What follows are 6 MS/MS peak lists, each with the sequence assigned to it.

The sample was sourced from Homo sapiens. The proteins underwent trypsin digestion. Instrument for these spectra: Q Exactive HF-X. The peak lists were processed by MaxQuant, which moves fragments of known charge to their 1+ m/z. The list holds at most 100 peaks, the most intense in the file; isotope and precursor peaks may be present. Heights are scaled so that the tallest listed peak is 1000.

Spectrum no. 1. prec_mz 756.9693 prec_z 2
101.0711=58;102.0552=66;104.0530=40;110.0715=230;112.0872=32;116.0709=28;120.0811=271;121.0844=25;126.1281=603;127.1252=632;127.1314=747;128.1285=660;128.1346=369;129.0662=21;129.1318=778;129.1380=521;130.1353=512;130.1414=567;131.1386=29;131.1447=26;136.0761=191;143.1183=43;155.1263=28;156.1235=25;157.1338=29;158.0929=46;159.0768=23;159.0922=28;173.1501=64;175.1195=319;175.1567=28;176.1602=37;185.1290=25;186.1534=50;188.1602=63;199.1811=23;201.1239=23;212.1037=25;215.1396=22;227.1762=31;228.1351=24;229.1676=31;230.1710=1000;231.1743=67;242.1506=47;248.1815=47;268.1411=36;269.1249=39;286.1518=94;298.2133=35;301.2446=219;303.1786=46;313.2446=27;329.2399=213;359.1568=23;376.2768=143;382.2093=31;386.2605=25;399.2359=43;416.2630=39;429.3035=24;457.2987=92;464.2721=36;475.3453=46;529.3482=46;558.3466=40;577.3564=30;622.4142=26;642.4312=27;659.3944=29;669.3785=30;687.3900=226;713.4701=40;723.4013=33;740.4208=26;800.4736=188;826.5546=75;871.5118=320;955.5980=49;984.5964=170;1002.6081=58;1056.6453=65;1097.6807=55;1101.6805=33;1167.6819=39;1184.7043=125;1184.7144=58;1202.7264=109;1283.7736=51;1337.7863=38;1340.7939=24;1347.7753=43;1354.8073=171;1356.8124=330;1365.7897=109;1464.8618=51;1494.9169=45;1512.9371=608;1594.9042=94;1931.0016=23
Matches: {"(tmt)-VQTEIALLLQR": "99%"}
Theoretical neutral mass: 1511.9238 Da
Error: +0.2 ppm
Matched intensity: 75%
Backbone bonds with an ion: 10 of 10
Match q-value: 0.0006
Protein's organism: Homo sapiens
Peak assignments: 175.12: y1 +R, 303.18: y2 +Q, 416.26: y3 +L, 529.35: y4 +L, 642.43: y5 +L, 713.47: y6 +A, 826.55: y7 +I, 955.60: y8 +E, 1056.65: y9 +T, 1184.70: y10 +Q, 329.24: b1 +(tmt)-V, 457.30: b2 +Q, 558.35: b3 +T, 687.39: b4 +E, 800.47: b5 +I, 871.51: b6 +A, 984.60: b7 +L, 1097.68: b8 +L, 158.09: y1-17, 286.15: y2-17, 399.24: y3-17, 1167.68: y10-17, 669.38: b4-18, 301.24: a1, 429.30: a2, 659.39: a4, 1512.94: precursor, 298.21: internal IAL, 359.16: internal QTE, 101.07: imm. Q, 102.06: imm. E, 112.09: imm. R-17, 230.17: intact tag, 126.13: reporter, 127.13: reporter, 127.13: reporter, 128.13: reporter, 128.13: reporter, 129.13: reporter, 129.14: reporter, 130.14: reporter, 130.14: reporter, 131.14: reporter, 131.14: reporter, 231.17: intact tag M+1

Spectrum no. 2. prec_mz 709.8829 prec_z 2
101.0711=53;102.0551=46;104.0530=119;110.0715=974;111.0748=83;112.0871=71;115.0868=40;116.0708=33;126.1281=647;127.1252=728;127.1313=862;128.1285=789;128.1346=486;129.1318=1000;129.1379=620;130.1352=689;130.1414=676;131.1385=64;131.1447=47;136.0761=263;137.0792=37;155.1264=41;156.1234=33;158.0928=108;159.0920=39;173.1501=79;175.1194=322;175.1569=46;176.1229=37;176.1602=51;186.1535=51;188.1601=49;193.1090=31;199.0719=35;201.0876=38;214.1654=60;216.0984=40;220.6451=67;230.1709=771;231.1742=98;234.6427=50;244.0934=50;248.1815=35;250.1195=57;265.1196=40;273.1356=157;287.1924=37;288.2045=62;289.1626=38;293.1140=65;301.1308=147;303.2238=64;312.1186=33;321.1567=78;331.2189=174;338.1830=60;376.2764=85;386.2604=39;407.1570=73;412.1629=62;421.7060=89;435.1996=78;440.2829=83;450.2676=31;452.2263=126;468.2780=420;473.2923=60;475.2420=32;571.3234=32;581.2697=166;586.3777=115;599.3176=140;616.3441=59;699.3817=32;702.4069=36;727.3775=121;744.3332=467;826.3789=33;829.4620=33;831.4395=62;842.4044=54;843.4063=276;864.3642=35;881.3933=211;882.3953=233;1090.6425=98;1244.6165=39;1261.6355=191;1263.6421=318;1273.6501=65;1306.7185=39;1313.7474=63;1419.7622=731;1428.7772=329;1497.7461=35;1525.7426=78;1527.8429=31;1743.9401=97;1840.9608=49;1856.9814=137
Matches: {"(ac)-ASESGK(tmt)LWGGR": "90%"}
Theoretical neutral mass: 1417.7517 Da
Error: -0.3 ppm
Matched intensity: 49%
Backbone bonds with an ion: 6 of 10
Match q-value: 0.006
Protein's organism: Homo sapiens
Peak assignments: 175.12: y1 +R, 289.16: y3 +GG, 475.24: y4 +W, 473.29: y6(2+) +K(tmt)L, 201.09: b2 +(ac)-AS, 831.44: b6, 158.09: y1-17, 312.12: b3-18, 102.06: imm. E, 112.09: imm. R-17, 159.09: imm. W, 230.17: intact tag, 126.13: reporter, 127.13: reporter, 127.13: reporter, 128.13: reporter, 128.13: reporter, 129.13: reporter, 129.14: reporter, 130.14: reporter, 130.14: reporter, 131.14: reporter, 131.14: reporter, 176.12: y1 M+1, 231.17: intact tag M+1

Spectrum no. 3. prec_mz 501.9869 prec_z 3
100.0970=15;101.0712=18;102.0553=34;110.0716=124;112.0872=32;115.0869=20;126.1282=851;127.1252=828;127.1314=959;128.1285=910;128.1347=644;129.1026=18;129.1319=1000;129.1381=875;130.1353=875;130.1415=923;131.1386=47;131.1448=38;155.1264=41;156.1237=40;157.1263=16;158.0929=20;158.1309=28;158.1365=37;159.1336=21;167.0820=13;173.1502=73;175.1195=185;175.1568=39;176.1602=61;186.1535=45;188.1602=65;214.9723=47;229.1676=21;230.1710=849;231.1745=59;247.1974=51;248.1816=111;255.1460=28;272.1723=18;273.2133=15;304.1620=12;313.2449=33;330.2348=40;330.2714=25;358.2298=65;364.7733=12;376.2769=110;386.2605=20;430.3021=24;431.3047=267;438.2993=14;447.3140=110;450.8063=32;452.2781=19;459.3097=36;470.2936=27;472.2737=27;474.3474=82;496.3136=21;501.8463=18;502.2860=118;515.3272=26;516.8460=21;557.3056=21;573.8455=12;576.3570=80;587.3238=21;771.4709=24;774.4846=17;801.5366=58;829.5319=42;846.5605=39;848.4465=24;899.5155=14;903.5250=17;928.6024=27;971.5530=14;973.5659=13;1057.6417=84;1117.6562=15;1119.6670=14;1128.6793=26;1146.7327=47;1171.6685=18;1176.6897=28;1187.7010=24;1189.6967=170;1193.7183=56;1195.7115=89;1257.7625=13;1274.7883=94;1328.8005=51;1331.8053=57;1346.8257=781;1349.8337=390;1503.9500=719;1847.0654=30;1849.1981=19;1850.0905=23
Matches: {"(tmt)-QNK(tmt)VEAK(tmt)": "90%"}
Theoretical neutral mass: 1502.9389 Da
Error: -0.0 ppm
Matched intensity: 72%
Backbone bonds with an ion: 6 of 6
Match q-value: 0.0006
Protein's organism: Homo sapiens
Peak assignments: 376.28: y1 +K(tmt), 447.31: y2 +A, 576.36: y3 +E, 516.85: y5(2+) +K(tmt)V, 1146.73: y6 +N, 358.23: b1 +(tmt)-Q, 472.27: b2 +N, 829.53: b3 +K(tmt), 928.60: b4 +V, 1057.64: b5 +E, 1128.68: b6 +A, 330.23: a1, 801.54: a3, 496.31: precursor-17(3+), 1503.95: precursor, 101.07: imm. Q, 102.06: imm. E, 230.17: intact tag, 126.13: reporter, 127.13: reporter, 127.13: reporter, 128.13: reporter, 128.13: reporter, 129.13: reporter, 129.14: reporter, 130.14: reporter, 130.14: reporter, 131.14: reporter, 131.14: reporter, 231.17: intact tag M+1

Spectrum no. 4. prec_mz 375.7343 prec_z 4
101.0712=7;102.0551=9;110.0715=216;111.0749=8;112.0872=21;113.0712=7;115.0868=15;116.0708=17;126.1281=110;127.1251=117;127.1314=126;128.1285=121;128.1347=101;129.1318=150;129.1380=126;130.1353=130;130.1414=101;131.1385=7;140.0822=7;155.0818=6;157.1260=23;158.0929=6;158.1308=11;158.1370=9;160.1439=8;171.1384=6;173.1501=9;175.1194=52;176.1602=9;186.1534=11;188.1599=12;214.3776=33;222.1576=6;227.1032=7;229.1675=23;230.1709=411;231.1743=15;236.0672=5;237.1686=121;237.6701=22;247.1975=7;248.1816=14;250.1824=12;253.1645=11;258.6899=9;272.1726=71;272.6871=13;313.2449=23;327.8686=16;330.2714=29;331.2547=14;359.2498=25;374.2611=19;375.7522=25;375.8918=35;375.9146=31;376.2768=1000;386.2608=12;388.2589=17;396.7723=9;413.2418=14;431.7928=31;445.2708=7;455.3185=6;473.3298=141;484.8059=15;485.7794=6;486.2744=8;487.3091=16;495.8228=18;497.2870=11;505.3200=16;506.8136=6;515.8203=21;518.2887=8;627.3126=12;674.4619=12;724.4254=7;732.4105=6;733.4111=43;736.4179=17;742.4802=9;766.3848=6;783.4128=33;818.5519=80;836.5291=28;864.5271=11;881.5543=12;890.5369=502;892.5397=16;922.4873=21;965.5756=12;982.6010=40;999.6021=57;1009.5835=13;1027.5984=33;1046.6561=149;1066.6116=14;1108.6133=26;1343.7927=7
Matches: {"(tmt)-K(tmt)STDHPK(tmt)": "85%", "other": "15%"}
Theoretical neutral mass: 1498.9076 Da
Error: +0.3 ppm
Matched intensity: 53%
Backbone bonds with an ion: 4 of 6
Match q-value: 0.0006
Protein's organism: Homo sapiens
Peak assignments: 473.33: y2 +PK(tmt), 237.17: y2(2+), 674.46: b2 +(tmt)-K(tmt)S, 388.26: b3(2+) +T, 890.54: b4 +D, 1027.60: b5 +H, 359.25: y1-17, 455.32: y2-18, 1009.58: b5-18, 999.60: a5, 110.07: imm. H, 230.17: intact tag, 126.13: reporter, 127.13: reporter, 127.13: reporter, 128.13: reporter, 128.13: reporter, 129.13: reporter, 129.14: reporter, 130.14: reporter, 130.14: reporter, 131.14: reporter, 111.07: imm. H M+1, 231.17: intact tag M+1, 237.67: y2(2+) M+1

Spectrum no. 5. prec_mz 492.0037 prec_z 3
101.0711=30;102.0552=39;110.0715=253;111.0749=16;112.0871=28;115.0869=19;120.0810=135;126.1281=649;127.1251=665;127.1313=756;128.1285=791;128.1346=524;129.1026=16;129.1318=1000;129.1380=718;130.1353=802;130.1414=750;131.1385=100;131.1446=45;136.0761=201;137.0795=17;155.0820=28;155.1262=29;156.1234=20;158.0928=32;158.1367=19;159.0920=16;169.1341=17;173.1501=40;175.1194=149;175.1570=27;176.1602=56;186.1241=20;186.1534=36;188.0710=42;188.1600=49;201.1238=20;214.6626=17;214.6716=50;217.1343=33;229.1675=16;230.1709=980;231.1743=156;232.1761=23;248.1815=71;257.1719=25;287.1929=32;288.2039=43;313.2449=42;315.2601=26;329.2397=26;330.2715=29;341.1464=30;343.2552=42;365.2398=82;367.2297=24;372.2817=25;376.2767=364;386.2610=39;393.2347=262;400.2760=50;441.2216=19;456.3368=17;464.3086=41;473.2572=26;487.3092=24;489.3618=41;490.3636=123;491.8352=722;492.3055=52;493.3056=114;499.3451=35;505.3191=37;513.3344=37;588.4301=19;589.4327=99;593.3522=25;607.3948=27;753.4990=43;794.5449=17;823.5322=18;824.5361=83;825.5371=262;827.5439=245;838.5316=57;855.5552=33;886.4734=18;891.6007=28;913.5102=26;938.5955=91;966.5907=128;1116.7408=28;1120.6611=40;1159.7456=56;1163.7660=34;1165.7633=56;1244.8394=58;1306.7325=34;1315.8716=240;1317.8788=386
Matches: {"(tmt)-GLVLK(tmt)EK(tmt)": "90%"}
Theoretical neutral mass: 1472.9899 Da
Error: -0.4 ppm
Matched intensity: 61%
Backbone bonds with an ion: 5 of 6
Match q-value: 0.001
Protein's organism: Homo sapiens
Peak assignments: 376.28: y1 +K(tmt), 505.32: y2 +E, 287.19: b1 +(tmt)-G, 400.28: b2 +L, 499.35: b3 +V, 487.31: y2-18, 372.28: a2, 102.06: imm. E, 230.17: intact tag, 126.13: reporter, 127.13: reporter, 127.13: reporter, 128.13: reporter, 128.13: reporter, 129.13: reporter, 129.14: reporter, 130.14: reporter, 130.14: reporter, 131.14: reporter, 131.14: reporter, 231.17: intact tag M+1, 232.18: intact tag M+2

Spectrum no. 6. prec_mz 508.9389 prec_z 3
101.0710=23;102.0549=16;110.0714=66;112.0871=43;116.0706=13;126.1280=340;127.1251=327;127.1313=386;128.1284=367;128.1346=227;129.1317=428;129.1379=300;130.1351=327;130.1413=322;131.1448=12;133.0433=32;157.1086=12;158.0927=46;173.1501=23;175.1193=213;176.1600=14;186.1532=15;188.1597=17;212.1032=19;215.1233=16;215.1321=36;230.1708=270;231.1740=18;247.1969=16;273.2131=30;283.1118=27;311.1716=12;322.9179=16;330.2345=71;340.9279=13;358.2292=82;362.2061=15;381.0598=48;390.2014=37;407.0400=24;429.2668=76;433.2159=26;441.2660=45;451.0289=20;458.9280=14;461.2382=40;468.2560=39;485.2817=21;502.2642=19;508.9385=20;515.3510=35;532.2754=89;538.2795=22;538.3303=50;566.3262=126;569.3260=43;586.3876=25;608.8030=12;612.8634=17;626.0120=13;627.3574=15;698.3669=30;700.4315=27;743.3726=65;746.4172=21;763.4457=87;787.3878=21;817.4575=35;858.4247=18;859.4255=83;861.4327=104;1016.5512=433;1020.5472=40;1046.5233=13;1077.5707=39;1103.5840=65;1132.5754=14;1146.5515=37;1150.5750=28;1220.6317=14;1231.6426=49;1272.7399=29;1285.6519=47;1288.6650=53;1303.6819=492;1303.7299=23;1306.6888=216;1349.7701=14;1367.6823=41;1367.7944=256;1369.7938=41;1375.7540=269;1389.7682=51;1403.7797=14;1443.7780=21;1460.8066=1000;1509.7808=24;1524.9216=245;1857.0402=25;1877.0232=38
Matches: {"(tmt)-QM(ox)QEC(cam)AK(tmt)R": "90%"}
Theoretical neutral mass: 1523.7954 Da
Error: -0.4 ppm
Matched intensity: 47%
Backbone bonds with an ion: 4 of 7
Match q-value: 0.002
Protein's organism: Homo sapiens
Peak assignments: 175.12: y1 +R, 763.45: y4 +C(cam)AK(tmt), 1020.55: y6 +QE, 358.23: b1 +(tmt)-Q, 157.11: y1-18, 158.09: y1-17, 515.35: y2-17, 586.39: y3-17, 746.42: y4-17, 502.26: y6-17(2+), 1103.58: y7-64, 1150.58: y7-17, 441.27: b2-64, 569.33: b3-64, 698.37: b4-64, 330.23: a1, 508.94: precursor(3+), 101.07: imm. Q, 102.05: imm. E, 112.09: imm. R-17, 133.04: imm. C(cam), 230.17: intact tag, 126.13: reporter, 127.13: reporter, 127.13: reporter, 128.13: reporter, 128.13: reporter, 129.13: reporter, 129.14: reporter, 130.14: reporter, 130.14: reporter, 131.14: reporter, 231.17: intact tag M+1